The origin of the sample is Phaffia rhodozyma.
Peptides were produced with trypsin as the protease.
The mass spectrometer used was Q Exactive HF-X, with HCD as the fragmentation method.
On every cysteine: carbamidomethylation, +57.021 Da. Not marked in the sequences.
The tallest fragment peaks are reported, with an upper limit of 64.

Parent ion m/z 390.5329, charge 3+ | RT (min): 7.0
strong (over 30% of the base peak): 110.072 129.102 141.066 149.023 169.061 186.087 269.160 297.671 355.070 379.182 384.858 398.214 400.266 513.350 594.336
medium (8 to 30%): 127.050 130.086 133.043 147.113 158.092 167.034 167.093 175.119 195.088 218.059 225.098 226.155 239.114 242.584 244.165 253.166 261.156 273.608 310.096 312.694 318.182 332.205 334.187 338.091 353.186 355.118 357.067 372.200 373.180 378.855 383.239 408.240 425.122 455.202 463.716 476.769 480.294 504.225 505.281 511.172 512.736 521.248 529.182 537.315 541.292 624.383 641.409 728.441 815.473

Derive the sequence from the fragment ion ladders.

The precursor, m/z 390.5329 with charge state 3+, has neutral mass 1168.577 Da.

With water plus a proton (19.018) as the starting point, the y ladder from the C-terminus reads:
y1 147.113: +128.095 = K
y2 244.165: +97.052 = P
y3 400.266: +156.101 = R
y4 513.350: +113.084 = L/I
y5 641.409: +128.059 = Q
y6 728.441: +87.032 = S
y7 815.473: +87.032 = S
MH+ minus the last y ion: 354.11 = an open gap

In the b series, reading runs from the N-terminus and begins at a proton (1.007):
b2 218.059: +217.052 = possibly C(+57.02) + G
b3 355.118: +137.059 = H
b5 529.182: +174.064 = possibly S + S

Combined: (217.052 Da)HSSQLRPK. These steps give only the mass of each gap. Read L as L or I.

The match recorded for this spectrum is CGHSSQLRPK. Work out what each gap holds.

217.052 Da is C(cam)G, whose residues add up to 217.052.
Whole peptide: calculated 1168.577 Da, measured 1168.577.

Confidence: 0.99
Labelled peaks:
imm. H: 110.072
y4: 513.350
precursor-NH3 3+: 384.858
y1-H2O: 129.102
y3: 400.266
y2: 244.165
y8 3+: 318.182
y8 2+: 476.769
b3: 355.118
y7: 815.473
a1: 133.043
y1: 147.113
y5-NH3: 624.383
y5: 641.409
y6: 728.441
b5: 529.182
y7 2+: 408.240
y9 2+: 505.281
y5-NH3 2+: 312.694
b5-H2O: 511.172
y1-NH3: 130.086
y3-NH3: 383.239
y2-H2O: 226.155
b8 2+: 463.716
b8-NH3 2+: 455.202
b2: 218.059